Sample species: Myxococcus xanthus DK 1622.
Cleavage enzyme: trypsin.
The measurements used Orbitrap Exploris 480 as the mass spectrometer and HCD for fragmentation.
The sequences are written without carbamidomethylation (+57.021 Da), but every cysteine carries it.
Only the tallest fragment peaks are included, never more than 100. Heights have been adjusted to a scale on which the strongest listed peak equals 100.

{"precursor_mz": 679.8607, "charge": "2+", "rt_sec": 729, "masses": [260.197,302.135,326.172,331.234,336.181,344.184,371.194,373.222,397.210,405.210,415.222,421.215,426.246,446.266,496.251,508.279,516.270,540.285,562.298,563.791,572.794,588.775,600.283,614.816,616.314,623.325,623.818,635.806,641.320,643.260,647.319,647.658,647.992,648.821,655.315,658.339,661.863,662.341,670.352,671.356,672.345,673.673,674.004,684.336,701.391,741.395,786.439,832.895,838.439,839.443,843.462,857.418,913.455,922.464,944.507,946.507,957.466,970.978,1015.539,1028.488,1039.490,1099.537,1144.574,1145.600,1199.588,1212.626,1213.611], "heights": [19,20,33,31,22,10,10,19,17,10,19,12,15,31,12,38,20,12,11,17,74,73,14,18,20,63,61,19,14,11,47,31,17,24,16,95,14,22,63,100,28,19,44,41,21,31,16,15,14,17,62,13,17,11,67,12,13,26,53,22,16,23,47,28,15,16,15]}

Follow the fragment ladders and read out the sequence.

The neutral mass is 1357.707 Da for the 2+ precursor at m/z 679.8607.

The y ions, taken from the C-terminus, build up from water plus a proton (19.018):
y2 260.197: +241.179 = a gap that could be K + L/I
y3 331.234: +71.037 = A
y4 446.266: +115.032 = D
y6 658.339: +212.073 = a gap that could be D + P
y7 786.439: +128.100 = K
y8 843.462: +57.023 = G
y9 944.507: +101.045 = T
y10 1015.539: +71.032 = A
y11 1144.574: +129.035 = E
The last y ion falls 214.14 short of MH+, which corresponds to a gap that could be L/I + T

b ions read from the N-terminal end; the starting point is a proton (1.007):
b(n) 344.184: +343.177 = a gap that this step does not resolve
b(n) 415.222: +71.038 = A
b(n) 516.270: +101.048 = T
b(n) 701.391: +185.121 = a gap that could be G + K
b(n) 913.455: +212.064 = a gap that could be D + P
b(n) 1028.488: +115.033 = D
b(n) 1099.537: +71.049 = A
b(n) 1212.626: +113.089 = L/I
Step from the final b ion to the whole peptide (MH+ - H2O): 128.08 = K

Sequence with mass gaps: [214.14]EATGK[212.064]DALK. L = Leu or Ile.

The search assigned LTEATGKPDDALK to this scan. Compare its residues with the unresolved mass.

The gap of 214.14 is LT, calculated 214.132.
The gap of 212.064 is PD, calculated 212.080.
Peptide mass: 1357.709 Da (calculated).

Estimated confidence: very strong, 99%
Marked peaks:
  260.197 y(2)
  302.135 internal TEA
  326.172 b(3)-H2O
  331.234 y(3)
  344.184 b(3)
  397.210 b(4)-H2O
  415.222 b(4)
  446.266 y(4)
  508.279 y(10)^2
  516.270 b(5)
  563.791 y(11)-H2O^2
  572.794 y(11)^2
  614.816 y(12)-NH3^2
  623.325 y(12)^2
  641.320 y(6)-NH3
  658.339 y(6)
  671.356 precursor-NH3^2
  701.391 b(7)
  786.439 y(7)
  843.462 y(8)
  913.455 b(9)
  944.507 y(9)
  1015.539 y(10)
  1028.488 b(10)
  1099.537 b(11)
  1144.574 y(11)
  1212.626 b(12)